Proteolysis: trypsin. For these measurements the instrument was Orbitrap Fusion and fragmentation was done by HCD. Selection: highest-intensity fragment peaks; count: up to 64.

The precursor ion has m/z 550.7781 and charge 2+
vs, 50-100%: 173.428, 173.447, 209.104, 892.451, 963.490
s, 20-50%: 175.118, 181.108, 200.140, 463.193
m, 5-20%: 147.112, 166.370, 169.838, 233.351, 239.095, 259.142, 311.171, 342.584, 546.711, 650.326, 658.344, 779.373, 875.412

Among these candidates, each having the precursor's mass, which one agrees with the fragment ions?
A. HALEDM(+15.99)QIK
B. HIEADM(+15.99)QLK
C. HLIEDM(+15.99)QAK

Option A. Match counts for b and y ions: 6 for A, 3 for B and 2 for C.

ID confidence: 90%
Fragment assignments: 147.112 is y1, 181.108 is a2, 209.104 is b2, 650.326 is y5, 779.373 is y6, 875.412 is y7-17, 892.451 is y7, 963.490 is y8